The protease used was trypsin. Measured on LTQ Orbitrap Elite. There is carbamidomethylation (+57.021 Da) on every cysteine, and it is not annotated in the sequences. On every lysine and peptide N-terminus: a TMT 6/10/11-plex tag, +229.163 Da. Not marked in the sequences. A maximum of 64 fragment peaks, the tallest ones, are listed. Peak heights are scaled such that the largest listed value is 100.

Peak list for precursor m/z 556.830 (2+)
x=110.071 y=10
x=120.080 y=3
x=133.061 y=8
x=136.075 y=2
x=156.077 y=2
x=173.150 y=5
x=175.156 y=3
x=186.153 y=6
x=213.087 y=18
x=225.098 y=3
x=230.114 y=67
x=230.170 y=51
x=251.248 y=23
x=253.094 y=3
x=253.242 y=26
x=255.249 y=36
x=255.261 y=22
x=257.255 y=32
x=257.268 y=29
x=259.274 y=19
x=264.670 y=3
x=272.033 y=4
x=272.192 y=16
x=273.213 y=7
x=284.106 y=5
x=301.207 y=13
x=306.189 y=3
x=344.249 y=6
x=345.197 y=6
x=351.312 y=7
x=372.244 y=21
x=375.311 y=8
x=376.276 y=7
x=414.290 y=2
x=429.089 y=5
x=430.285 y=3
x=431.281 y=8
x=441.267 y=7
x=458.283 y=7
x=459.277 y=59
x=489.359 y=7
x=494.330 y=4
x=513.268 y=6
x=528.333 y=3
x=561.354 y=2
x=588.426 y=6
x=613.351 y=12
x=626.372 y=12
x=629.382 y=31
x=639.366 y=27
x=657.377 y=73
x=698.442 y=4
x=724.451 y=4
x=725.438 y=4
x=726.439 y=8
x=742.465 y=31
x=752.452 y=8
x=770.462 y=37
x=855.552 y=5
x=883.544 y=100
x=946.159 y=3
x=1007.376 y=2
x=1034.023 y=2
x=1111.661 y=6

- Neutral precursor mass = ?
  A neutral mass of 1111.645 Da follows from (m/z − 1.00728) × 2.

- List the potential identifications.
  AASPTILPN - very high, 99%

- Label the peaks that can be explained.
    133.061 y1
  213.087 y2-NH3
  230.114 y2
  230.170 intact tag
  273.213 a1
  301.207 b1
  344.249 a2
  372.244 b2
  431.281 a3
  441.267 b3-H2O
  459.277 b3
  629.382 a5
  639.366 b5-H2O
  657.377 b5
  742.465 a6
  752.452 b6-H2O
  770.462 b6
  855.552 a7
  883.544 b7

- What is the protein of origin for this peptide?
  Cystathionine beta-synthase (A0A3Q2D3F5), residues 95 to 103.

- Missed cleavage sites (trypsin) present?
  None were missed.

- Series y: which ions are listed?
  y1 and y2.

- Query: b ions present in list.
  b1, b2, b3, b5, b6 and b7.